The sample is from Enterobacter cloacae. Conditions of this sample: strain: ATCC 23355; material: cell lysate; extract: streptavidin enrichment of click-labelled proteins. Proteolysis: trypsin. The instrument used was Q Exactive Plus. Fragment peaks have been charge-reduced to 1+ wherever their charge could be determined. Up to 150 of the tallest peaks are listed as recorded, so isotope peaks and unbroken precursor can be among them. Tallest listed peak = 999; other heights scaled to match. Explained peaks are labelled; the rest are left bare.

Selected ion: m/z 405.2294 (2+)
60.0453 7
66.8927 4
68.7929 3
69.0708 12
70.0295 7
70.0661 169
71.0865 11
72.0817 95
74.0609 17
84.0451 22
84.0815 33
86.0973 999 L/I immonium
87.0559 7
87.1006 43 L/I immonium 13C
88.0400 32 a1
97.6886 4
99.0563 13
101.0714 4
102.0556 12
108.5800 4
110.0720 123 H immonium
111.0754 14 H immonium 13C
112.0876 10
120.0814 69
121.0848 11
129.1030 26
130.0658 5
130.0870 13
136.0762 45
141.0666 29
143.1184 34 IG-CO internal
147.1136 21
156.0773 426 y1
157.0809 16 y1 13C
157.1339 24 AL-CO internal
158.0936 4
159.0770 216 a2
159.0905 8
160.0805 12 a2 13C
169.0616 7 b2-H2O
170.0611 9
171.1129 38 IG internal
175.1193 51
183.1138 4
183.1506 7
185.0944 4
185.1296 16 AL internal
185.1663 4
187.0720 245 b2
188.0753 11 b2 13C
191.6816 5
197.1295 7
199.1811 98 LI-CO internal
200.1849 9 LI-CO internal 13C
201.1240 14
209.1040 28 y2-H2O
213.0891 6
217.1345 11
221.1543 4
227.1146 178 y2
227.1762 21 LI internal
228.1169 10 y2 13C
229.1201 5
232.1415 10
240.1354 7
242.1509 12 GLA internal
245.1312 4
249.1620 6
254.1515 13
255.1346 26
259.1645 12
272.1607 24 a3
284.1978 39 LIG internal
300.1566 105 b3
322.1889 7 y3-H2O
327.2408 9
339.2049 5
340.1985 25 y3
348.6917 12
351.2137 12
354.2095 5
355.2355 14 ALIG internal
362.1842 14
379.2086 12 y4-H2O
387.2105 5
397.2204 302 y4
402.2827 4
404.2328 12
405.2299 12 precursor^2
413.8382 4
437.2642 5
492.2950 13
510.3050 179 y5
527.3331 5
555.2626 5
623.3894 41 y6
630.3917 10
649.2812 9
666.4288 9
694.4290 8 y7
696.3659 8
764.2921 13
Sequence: DALIGLAH
Est. probability: 0.99
Could also be: none close
Error: -0.1 ppm
Matched intensity: 77%
Cleavages seen: 7 of 7
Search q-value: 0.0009
Precursor neutral mass: 808.444 Da
Cleavage: one end was not made by the enzyme
Stretches of unproven order: none